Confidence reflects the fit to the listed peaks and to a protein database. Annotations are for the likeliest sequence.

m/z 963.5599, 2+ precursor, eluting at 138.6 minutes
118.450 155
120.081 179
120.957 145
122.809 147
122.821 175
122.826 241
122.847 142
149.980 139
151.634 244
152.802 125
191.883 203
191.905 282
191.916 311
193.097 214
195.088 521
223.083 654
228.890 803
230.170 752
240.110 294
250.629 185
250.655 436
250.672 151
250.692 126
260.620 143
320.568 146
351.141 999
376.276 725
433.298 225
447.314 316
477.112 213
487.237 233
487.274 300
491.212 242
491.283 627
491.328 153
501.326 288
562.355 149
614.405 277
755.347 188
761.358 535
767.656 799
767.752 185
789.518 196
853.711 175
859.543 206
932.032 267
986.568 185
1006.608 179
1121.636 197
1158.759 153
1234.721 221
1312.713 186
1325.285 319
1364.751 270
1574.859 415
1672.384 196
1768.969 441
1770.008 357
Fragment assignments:
120.08 → Imm-F
230.17 → whole tag
376.28 → y1
501.33 → b3
562.36 → y2
614.41 → b4
1312.71 → y10
1364.75 → b12
Possible peptides:
* (tmt)-GITITSAATTAFWK(tmt) - 90%
Modified residues: a TMT 6/10/11-plex tag on the N-terminus and a TMT 6/10/11-plex tag on K14 | Monoisotopic mass: 1925.1028 Da | Error: +1.3 ppm | Explained intensity: 16% | Bonds covered: 4 of 13 | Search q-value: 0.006 | Taxon: Lacticaseibacillus rhamnosus | Measured neutral mass: 1925.105 Da

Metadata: Species: Lacticaseibacillus rhamnosus. Sample details: strain: BS-Pro-8 (KCTC 15876BP); material: bacterial vesicles (extracellular vesicles and cell-derived vesicles, pooled); method: TMT 6-plex, nano-LC C18, Orbitrap Exploris 480; tmt channels: extracellular vesicles and cell-derived vesicles. Enzyme used for proteolysis: trypsin. Fragmentation | HCD.